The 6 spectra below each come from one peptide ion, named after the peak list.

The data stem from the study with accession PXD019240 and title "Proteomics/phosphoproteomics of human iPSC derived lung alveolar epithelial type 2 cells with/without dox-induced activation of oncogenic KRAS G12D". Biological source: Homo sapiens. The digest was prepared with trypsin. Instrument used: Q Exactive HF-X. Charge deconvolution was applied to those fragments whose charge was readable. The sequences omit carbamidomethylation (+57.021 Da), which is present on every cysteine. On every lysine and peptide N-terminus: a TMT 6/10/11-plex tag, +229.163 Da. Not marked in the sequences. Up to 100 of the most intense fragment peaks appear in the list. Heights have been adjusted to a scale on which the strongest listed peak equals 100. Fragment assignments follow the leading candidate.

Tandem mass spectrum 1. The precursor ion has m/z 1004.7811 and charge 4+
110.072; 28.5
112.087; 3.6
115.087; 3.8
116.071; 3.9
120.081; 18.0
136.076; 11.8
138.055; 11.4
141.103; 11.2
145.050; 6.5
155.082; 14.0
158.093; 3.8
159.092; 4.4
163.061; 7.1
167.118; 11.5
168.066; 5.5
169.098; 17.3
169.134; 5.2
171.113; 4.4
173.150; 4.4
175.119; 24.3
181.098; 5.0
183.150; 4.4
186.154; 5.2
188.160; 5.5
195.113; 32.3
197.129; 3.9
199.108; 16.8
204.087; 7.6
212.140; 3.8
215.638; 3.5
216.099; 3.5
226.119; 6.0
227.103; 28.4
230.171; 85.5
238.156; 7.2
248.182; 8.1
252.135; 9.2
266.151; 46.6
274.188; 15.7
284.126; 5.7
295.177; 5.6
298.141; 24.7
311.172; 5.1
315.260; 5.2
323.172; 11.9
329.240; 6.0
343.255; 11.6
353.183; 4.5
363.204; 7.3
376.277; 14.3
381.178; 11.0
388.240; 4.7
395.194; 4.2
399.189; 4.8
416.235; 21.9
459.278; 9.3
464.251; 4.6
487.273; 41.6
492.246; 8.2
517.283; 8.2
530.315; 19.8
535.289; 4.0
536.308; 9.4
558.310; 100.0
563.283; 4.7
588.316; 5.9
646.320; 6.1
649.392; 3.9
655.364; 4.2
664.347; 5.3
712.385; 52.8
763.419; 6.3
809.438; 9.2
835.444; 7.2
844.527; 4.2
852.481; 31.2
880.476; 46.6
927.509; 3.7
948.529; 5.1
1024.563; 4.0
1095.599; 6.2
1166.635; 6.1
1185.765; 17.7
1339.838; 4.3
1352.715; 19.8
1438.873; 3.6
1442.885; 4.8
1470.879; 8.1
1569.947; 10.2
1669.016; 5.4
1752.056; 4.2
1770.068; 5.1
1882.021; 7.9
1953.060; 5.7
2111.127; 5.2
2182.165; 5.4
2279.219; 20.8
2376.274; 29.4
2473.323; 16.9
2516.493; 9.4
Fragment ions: 175.119: y1 | 835.444: y7 | 948.529: y8 | 1095.599: y9 | 1166.635: y10 | 1352.715: y11 | 1882.021: y14 | 1953.060: y15 | 2111.127: y17 | 2182.165: y18 | 2279.219: y19 | 2376.274: y20 | 2473.323: y21 | 416.235: b2 | 487.273: b3 | 558.310: b4 | 655.364: b5 | 712.385: b6 | 809.438: b7 | 880.476: b8 | 158.093: y1-NH3 | 388.240: a2 | 459.278: a3 | 530.315: a4 | 852.481: a8 | 226.119: APG internal | 252.135: PGP internal | 266.151: PAP internal | 298.141: APE internal | 323.172: APGP internal | 353.183: PPAS internal | 363.204: PAPP internal | 395.194: PAPE internal | 399.189: PEAT internal | 492.246: PPAPE internal | 563.283: PPAPEA internal | 112.087: imm(R-NH3) | 120.081: imm(F) | 159.092: imm(W) | 230.171: tag ion
Putative peptide: GEAAPGPAPPAPEATPPPASAAGKDWAFINTNIFAR
Est. probability: 99%
Lower-ranked matches: none close
Formula: C178[13C]8H281N45[15N]2O52
Intensity explained: 60%
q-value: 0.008
Protein match: Ribosome biogenesis protein SLX9 homolog (SLX9, Q9NSI2)
Order not fixed by the main ion series: G1-E2, P9-T15, S20-A21, G23-D25, N30-A35

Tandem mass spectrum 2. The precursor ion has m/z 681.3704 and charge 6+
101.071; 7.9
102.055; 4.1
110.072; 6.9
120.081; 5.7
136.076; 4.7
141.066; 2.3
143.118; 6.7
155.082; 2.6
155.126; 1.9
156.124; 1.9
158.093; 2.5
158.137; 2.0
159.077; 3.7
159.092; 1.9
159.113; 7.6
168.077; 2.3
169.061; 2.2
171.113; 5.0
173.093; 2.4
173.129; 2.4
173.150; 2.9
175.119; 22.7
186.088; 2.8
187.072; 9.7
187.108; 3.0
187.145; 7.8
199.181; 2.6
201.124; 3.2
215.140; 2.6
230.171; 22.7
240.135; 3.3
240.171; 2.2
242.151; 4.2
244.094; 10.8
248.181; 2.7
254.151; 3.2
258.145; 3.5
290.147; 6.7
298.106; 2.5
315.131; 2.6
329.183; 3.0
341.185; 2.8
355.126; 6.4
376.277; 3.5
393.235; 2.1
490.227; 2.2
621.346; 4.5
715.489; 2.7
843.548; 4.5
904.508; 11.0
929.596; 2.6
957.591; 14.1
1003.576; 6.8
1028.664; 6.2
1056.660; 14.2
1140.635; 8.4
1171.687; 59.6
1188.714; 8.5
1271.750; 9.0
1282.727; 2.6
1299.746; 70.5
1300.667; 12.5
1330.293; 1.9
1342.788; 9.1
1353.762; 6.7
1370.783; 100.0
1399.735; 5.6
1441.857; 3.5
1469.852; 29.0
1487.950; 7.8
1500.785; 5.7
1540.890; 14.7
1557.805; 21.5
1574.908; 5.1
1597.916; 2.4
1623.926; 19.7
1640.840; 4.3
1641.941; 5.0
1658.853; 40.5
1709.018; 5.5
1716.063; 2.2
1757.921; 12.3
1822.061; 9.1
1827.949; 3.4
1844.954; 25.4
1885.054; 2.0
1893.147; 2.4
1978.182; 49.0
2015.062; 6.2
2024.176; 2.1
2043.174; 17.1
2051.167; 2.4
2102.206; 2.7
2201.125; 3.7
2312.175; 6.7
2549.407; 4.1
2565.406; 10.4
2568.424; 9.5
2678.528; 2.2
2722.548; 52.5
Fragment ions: 175.119: y1 | 290.147: y2 | 490.227: y4 | 904.508: y6 | 1003.576: y7 | 1140.635: y8 | 1300.667: y9 | 1399.735: y10 | 1500.785: y11 | 1557.805: y12 | 1658.853: y13 | 1757.921: y14 | 1844.954: y15 | 2015.062: y17 | 2201.125: y19 | 715.489: b2 | 843.548: b3 | 957.591: b4 | 1056.660: b5 | 1171.687: b6 | 1299.746: b7 | 1370.783: b8 | 1469.852: b9 | 1540.890: b10 | 1641.941: b11 | 158.093: y1-NH3 | 1640.840: y13-H2O | 2312.175: y20-NH3 | 1282.727: b7-NH3 | 1353.762: b8-NH3 | 1623.926: b11-H2O | 2565.406: b21-H2O | 929.596: a4 | 1028.664: a5 | 1271.750: a7 | 1342.788: a8 | 1441.857: a9 | 141.066: TG-H2O internal | 143.118: AV-CO internal | 155.082: AT-H2O internal | 159.077: TG internal | 159.113: SV-CO internal | 169.061: GE-H2O internal | 171.113: AV internal | 173.093: AT internal | 173.129: LS-CO internal | 186.088: QG internal | 187.072: GE internal | 187.108: SV internal | 187.145: TL-CO internal | 201.124: LS internal | 215.140: TL internal | 240.135: GLS-H2O internal | 242.151: LQ internal | 244.094: DQ internal | 258.145: GLS internal | 315.131: DQA internal | 101.071: imm(Q) | 102.055: imm(E) | 110.072: imm(H) | 230.171: tag ion
Putative peptide: KQQNVDQAVATLQGEGLSVTGTVCHVGKAEDR
Est. probability: 99%
Lower-ranked matches: none close
Formula: C164[13C]12H295N48[15N]3O57S
Intensity explained: 74%
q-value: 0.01
Order not fixed by the main ion series: K1-Q2, L12-Q13, G14-E15, G16-L17, G27-K28, A29-E30

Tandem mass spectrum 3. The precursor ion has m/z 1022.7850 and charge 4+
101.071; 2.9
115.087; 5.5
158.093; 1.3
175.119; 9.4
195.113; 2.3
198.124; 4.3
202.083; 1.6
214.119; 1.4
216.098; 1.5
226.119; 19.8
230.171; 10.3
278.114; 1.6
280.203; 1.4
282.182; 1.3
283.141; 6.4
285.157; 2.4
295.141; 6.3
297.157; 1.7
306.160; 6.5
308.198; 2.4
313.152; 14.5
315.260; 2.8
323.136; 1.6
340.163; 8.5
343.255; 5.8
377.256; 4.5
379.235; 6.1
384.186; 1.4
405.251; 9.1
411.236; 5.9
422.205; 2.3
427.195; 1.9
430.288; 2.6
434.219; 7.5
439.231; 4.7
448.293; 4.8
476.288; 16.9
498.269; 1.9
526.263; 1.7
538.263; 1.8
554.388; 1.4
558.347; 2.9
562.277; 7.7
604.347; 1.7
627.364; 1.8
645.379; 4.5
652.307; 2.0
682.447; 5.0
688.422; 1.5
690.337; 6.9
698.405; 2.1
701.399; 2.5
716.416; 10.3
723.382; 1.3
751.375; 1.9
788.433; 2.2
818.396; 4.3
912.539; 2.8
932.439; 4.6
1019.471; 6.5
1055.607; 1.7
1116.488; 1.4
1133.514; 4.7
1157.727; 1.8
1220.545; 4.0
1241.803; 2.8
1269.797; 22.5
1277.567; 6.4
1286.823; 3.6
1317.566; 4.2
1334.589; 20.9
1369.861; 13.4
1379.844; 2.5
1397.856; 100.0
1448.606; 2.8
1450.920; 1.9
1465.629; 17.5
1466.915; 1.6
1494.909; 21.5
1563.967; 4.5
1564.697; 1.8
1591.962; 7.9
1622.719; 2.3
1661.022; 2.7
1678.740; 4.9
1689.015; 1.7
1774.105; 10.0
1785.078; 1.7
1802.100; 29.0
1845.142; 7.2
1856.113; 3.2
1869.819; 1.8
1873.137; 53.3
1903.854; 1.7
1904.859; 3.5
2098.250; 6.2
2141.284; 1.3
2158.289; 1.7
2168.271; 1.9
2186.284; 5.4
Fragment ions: 175.119: y1 | 306.160: y2 | 434.219: y3 | 562.277: y4 | 690.337: y5 | 818.396: y6 | 932.439: y7 | 1019.471: y8 | 1133.514: y9 | 1220.545: y10 | 1277.567: y11 | 1334.589: y12 | 1465.629: y13 | 1564.697: y14 | 1678.740: y16 | 1903.854: y18 | 343.255: b1 | 430.288: b2 | 558.347: b3 | 645.379: b4 | 716.416: b5 | 912.539: b7 | 1269.797: b8 | 1397.856: b9 | 1494.909: b10 | 1591.962: b11 | 1689.015: b12 | 1802.100: b13 | 1873.137: b14 | 2098.250: b16 | 158.093: y1-NH3 | 1116.488: y9-NH3 | 1317.566: y12-NH3 | 1448.606: y13-NH3 | 627.364: b4-H2O | 698.405: b5-H2O | 1379.844: b9-H2O | 1785.078: b13-NH3 | 1856.113: b14-NH3 | 2168.271: b17-NH3 | 315.260: a1 | 688.422: a5 | 1241.803: a8 | 1369.861: a9 | 1466.915: a10 | 1563.967: a11 | 1661.022: a12 | 1774.105: a13 | 1845.142: a14 | 195.113: PP internal | 198.124: QP-CO internal | 202.083: SN internal | 214.119: GGV internal | 216.098: SQ internal | 226.119: QP internal | 282.182: PLA internal | 283.141: PQG internal | 295.141: PQS-H2O internal | 297.157: APQ internal | 308.198: PPL internal | 313.152: PQS internal | 340.163: PQGG internal | 379.235: PPLA internal | 384.186: QSAP internal | 405.251: PPPL internal | 439.231: PQGGV internal | 476.288: PPPLA internal | 538.263: PQSPQ internal | 554.388: PVK internal | 604.347: PPLAPQ internal | 682.447: PVKQ internal | 101.071: imm(Q) | 230.171: tag ion | 1904.859: y18 isotope
Putative peptide: ISQSAPVKQPPPLAPQSPQGGVMGGSNSNQQQQMR
Est. probability: 99%
Lower-ranked matches: none close
Formula: C167[13C]8H289N51[15N]2O55S2
Intensity explained: 90%
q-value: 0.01
Protein match: Transcriptional coactivator YAP1 (YAP1, P46937)
Order not fixed by the main ion series: P6-V7, P15-Q16, P18-Q19

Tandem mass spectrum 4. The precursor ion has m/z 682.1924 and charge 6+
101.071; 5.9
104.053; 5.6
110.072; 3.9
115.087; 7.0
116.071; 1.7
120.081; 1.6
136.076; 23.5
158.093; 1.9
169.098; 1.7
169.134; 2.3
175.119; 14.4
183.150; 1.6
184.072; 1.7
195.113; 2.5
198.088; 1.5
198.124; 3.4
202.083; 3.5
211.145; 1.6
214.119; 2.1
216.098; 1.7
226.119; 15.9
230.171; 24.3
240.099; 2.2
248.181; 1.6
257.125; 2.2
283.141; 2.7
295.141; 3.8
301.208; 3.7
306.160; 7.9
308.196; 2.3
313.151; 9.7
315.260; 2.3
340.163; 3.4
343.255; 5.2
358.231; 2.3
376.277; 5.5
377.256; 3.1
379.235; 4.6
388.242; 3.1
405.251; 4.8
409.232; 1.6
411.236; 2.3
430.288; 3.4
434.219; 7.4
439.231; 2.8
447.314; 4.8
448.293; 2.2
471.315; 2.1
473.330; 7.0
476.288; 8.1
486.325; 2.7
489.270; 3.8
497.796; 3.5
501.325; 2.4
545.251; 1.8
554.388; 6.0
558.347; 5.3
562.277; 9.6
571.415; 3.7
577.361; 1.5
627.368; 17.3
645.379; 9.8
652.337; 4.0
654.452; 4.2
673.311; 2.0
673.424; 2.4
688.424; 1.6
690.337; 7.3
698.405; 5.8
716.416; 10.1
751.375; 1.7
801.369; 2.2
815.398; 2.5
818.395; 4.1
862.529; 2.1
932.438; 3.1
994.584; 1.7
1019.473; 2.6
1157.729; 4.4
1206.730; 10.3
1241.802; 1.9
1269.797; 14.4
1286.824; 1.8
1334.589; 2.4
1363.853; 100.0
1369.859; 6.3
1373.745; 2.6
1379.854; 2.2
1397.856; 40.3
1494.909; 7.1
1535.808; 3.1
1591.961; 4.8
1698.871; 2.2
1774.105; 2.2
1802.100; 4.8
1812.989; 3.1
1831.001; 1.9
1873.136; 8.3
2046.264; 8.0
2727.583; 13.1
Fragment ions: 175.119: y1 | 306.160: y2 | 434.219: y3 | 562.277: y4 | 690.337: y5 | 818.395: y6 | 932.438: y7 | 1019.473: y8 | 1334.589: y12 | 343.255: b1 | 430.288: b2 | 558.347: b3 | 645.379: b4 | 716.416: b5 | 1269.797: b8 | 1397.856: b9 | 1494.909: b10 | 1591.961: b11 | 1802.100: b13 | 1873.136: b14 | 158.093: y1-NH3 | 545.251: y4-NH3 | 673.311: y5-NH3 | 801.369: y6-NH3 | 627.368: b4-H2O | 698.405: b5-H2O | 1379.854: b9-H2O | 315.260: a1 | 688.424: a5 | 1241.802: a8 | 1369.859: a9 | 1774.105: a13 | 184.072: GGS-H2O internal | 202.083: GGS internal | 214.119: GGV internal | 283.141: PQG internal | 295.141: PQS-H2O internal | 308.196: PPL internal | 313.151: PQS internal | 340.163: PQGG internal | 379.235: PPLA internal | 405.251: PPPL internal | 439.231: PQGGV internal | 476.288: PPPLA internal | 554.388: PVK internal | 101.071: imm(Q) | 104.053: imm(M) | 230.171: tag ion
Putative peptide: ISQSAPVKQPPPLAPQSPQGGVMGGSNSNQQQQMR
Est. probability: 99%
Lower-ranked matches: none close
Formula: C167[13C]8H289N51[15N]2O55S2
Intensity explained: 51%
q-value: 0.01
Protein match: Transcriptional coactivator YAP1 (YAP1, P46937)
Order not fixed by the main ion series: P6-K8, P12-L13, P15-M23, G24-N27

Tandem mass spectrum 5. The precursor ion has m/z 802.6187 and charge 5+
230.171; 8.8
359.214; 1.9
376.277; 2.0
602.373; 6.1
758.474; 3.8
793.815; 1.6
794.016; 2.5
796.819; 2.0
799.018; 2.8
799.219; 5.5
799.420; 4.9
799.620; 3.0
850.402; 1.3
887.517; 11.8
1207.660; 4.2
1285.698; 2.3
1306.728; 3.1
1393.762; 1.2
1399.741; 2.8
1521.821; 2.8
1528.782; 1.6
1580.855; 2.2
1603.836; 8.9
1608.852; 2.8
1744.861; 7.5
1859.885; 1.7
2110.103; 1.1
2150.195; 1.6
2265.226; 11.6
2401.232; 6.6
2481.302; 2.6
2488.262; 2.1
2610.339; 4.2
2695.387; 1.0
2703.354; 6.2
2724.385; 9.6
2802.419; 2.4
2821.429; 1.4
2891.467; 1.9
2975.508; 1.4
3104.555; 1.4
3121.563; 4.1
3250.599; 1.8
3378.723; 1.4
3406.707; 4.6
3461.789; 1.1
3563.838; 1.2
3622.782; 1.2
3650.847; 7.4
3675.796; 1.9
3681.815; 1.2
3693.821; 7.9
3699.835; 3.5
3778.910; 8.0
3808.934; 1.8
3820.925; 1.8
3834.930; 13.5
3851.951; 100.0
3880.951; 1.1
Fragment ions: 376.277: y1 | 602.373: y3 | 758.474: y4 | 887.517: y5 | 1285.698: y9 | 1399.741: y10 | 1528.782: y11 | 1744.861: y13 | 1859.885: y14 | 2401.232: y17 | 2488.262: y18 | 2703.354: y20 | 2802.419: y21 | 3563.838: y26 | 3650.847: y27 | 359.214: b1 | 850.402: b6 | 1207.660: b7 | 1306.728: b8 | 1393.762: b9 | 1521.821: b10 | 1608.852: b11 | 2150.195: b14 | 2265.226: b15 | 2481.302: b17 | 2610.339: b18 | 2724.385: b19 | 2821.429: b20 | 2975.508: b22-H2O | 3104.555: b23-H2O | 1580.855: a11 | 799.018: parent-H2O^5 | 799.219: parent-NH3^5 | 230.171: tag ion | 799.420: parent-NH3^5 isotope | 799.620: parent-NH3^5 2nd isotope
Putative peptide: ESTSSEKVSQSPSKDSEENPATEERPEK
Est. probability: 99%
Lower-ranked matches: none close
Formula: C156[13C]16H282N40[15N]4O64
Intensity explained: 45%
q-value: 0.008
Protein match: Syntaxin-18 (STX18, Q9P2W9)
Order not fixed by the main ion series: T3-E6, P12-K14, S16-E17, A21-E23, P26-E27

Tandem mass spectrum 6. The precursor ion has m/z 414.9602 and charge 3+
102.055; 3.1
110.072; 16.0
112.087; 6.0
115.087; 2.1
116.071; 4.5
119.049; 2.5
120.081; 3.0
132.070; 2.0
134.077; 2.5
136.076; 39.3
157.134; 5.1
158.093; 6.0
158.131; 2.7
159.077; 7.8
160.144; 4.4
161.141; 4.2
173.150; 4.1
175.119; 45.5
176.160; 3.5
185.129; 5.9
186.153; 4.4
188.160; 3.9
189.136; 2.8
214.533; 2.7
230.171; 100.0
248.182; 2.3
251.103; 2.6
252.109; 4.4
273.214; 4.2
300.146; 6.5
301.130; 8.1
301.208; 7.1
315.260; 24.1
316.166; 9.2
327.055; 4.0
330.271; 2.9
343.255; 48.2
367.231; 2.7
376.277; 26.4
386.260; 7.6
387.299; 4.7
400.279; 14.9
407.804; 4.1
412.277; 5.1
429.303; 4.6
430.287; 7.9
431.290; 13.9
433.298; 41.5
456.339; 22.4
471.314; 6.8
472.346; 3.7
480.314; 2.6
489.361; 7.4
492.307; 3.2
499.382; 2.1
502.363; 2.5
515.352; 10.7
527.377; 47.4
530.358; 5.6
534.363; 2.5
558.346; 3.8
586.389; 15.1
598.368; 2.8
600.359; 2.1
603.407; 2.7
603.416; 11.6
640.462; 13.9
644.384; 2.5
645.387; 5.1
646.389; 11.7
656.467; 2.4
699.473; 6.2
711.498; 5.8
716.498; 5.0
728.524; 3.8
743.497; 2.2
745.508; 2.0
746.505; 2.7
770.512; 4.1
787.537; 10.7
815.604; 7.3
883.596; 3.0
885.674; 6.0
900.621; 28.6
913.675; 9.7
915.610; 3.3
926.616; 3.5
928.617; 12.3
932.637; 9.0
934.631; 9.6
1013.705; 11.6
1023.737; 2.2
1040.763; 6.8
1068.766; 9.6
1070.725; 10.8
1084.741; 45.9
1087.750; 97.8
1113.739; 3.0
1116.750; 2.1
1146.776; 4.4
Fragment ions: 175.119: y1 | 603.416: y3 | 716.498: y4 | 787.537: y5 | 900.621: y6 | 343.255: b1 | 456.339: b2 | 527.377: b3 | 640.462: b4 | 711.498: b5 | 1068.766: b6 | 158.093: y1-NH3 | 515.352: y2-NH3 | 586.389: y3-NH3 | 699.473: y4-NH3 | 770.512: y5-NH3 | 883.596: y6-NH3 | 315.260: a1 | 499.382: a3 | 1040.763: a6 | 112.087: imm(R-NH3) | 230.171: tag ion
Putative peptide: ILALAKR
Est. probability: 90%
Lower-ranked matches: none close
Formula: C52[13C]8H109N13[15N]2O12
Intensity explained: 41%
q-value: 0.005
Protein match: Abscission/NoCut checkpoint regulator (ZFYVE19, Q96K21)
Order not fixed by the main ion series: none